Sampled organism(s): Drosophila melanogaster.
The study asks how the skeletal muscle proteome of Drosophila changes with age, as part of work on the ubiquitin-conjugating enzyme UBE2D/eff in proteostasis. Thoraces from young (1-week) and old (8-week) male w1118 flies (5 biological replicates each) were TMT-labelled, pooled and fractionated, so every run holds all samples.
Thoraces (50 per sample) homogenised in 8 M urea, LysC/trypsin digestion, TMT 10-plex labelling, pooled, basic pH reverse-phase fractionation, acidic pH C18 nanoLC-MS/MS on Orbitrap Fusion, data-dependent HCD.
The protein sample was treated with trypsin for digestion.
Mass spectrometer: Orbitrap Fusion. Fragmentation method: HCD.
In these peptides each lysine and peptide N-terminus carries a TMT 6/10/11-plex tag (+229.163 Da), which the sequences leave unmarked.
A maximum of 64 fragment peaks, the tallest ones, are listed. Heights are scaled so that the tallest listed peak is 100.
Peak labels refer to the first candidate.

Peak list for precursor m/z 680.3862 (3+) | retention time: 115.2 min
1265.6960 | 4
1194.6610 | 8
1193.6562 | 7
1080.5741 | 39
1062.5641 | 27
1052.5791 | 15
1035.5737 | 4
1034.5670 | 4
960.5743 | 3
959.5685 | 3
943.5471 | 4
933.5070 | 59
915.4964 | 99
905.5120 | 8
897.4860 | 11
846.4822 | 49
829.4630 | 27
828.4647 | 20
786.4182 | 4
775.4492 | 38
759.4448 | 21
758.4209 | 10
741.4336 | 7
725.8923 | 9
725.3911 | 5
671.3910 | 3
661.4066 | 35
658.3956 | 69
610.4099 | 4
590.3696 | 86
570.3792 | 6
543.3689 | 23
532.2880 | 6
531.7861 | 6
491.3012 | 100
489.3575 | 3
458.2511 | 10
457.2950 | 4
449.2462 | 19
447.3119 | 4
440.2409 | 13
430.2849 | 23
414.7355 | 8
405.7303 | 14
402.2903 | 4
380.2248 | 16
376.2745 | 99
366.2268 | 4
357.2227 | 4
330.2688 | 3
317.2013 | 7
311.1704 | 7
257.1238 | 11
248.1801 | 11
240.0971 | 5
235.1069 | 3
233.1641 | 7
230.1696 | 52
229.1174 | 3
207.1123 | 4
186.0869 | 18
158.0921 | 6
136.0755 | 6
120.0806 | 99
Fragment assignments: 376.27 y(1), 491.30 y(2), 590.37 y(3), 661.41 y(4), 775.45 y(5), 959.57 y(7), 317.20 b(1), 430.28 b(2), 543.37 b(3), 658.40 b(4), 759.44 b(5), 846.48 b(6), 933.51 b(7), 1080.57 b(8), 1193.66 b(9), 758.42 y(5)-NH3, 829.46 y(6)-NH3, 741.43 b(5)-H2O, 828.46 b(6)-H2O, 915.50 b(7)-H2O, 1062.56 b(8)-H2O, 402.29 a(2), 905.51 a(7), 1052.58 a(8), 158.09 int(AN-CO), 186.09 int(AN), 207.11 int(SF-CO), 229.12 int(LD), 235.11 int(SF), 257.12 int(ANA), 120.08 imm(F), 230.17 tag ion, 960.57 y(7) M+1, 1194.66 b(9) M+1
Proposed peptide: SILDTSSFIANAVDK
Confidence in the match: 99%
Lower-ranked matches: none close
Modifications: only the fixed ones
Formula: C85[13C]8H153N19[15N]2O29
Error: +0.8 ppm
Explained intensity: 84%
Protein match: phosphatidylinositol-3,5-bisphosphate 3-phosphatase (Mtmr6, Q8MLR7)
Protein's organism: Drosophila melanogaster
Residues whose order the peaks leave open: none